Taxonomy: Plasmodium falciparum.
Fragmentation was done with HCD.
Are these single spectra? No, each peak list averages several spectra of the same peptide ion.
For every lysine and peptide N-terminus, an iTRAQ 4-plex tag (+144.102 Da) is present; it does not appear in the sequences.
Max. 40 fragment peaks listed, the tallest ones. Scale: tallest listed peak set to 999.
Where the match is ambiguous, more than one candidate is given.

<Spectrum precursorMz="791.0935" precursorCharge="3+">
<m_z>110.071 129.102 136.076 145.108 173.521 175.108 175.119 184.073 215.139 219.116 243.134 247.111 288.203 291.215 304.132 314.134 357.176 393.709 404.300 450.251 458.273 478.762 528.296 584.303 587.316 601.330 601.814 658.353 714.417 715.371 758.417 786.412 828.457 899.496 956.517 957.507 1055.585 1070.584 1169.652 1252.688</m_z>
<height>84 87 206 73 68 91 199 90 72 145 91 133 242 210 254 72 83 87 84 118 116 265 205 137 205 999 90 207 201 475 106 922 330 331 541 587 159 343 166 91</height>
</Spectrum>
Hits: {"IAEEAGAIGVM(+15.99)VLENIPSELR": "almost certain, 99%"}
Elemental formula: C100[13C]3H175N26[15N]O34S; Monoisotopic mass: 2370.2586 Da; Matched intensity: 81%; Backbone bonds with an ion: 16 of 20; Protein match: Pyridoxal 5'-phosphate synthase subunit Pdx1 (pdx1, C6KT50); Position in protein: 35-55; Order not shown by the fragments: I1-E3, P17-E19
Peak assignments:
mz,ion
175.119,y1
288.203,y2
601.330,y5
714.417,y6
828.457,y7
957.507,y8
1070.584,y9
1169.652,y10
458.273,b3
587.316,b4
658.353,b5
715.371,b6
786.412,b7
899.496,b8
956.517,b9
1055.585,b10
584.303,y5-NH3
1252.688,y11-CH4SO
758.417,a7
215.139,int. LE-CO
219.116,int. VM(+15.99)-CO
243.134,int. LE
247.111,int. VM(+15.99)
304.132,int. GVM(+15.99)
314.134,int. PSE
357.176,int. LEN
145.108,cleaved tag